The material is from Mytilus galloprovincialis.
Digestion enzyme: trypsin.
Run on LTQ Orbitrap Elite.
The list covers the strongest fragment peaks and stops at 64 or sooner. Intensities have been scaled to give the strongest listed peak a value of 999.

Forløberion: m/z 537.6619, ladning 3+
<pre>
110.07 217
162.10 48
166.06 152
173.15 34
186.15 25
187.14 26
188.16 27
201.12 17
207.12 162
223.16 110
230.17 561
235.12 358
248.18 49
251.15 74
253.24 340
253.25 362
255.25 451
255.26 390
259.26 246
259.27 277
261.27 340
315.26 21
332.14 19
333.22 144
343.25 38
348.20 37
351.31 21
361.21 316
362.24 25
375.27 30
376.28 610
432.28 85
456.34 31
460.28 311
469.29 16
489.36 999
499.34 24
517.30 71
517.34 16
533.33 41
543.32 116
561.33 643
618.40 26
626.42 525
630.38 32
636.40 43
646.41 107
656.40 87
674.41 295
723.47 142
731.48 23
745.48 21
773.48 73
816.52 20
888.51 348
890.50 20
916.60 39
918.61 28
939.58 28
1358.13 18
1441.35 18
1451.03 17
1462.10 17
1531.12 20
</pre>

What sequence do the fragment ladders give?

From precursor m/z 537.6619 and charge 3+, the neutral mass comes to 1609.964 Da.

For the y series, read from the C-terminus and start from water plus a proton (19.018):
y1 376.28: +357.26 = K(+229.16)
y2 489.36: +113.08 = L/I
y3 626.42: +137.06 = H
y4 723.47: +97.05 = P
Mass difference, last y ion to MH+: 887.50 = a gap that this step does not resolve

In the b series, reading runs from the N-terminus and begins at a proton (1.007):
b1 361.21: +360.20 = M with the terminal +229.16
b2 460.28: +99.07 = V
b3 561.33: +101.05 = T
b4 674.41: +113.08 = L/I
b5 773.48: +99.07 = V
b6 888.51: +115.03 = D

Sequence matched: (+229.16)-MVTIVDPHLK(+229.16) (theoretical mass 1609.963 Da). Caveat: nothing in these steps tells L from I.

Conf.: confident
Ions assigned: 376.28 (y1), 489.36 (y2), 626.42 (y3), 723.47 (y4), 362.24 (y4²⁺), 469.29 (y6²⁺), 361.21 (b1), 460.28 (b2), 561.33 (b3), 674.41 (b4), 773.48 (b5), 888.51 (b6), 543.32 (b3-H2O), 656.40 (b4-H2O), 333.22 (a1), 432.28 (a2), 533.33 (a3), 646.41 (a4), 745.48 (a5), 201.12 (VT internal), 207.12 (PH-CO internal), 223.16 (HL-CO internal), 235.12 (PH internal), 251.15 (HL internal), 348.20 (PHL internal), 230.17 (tag ion)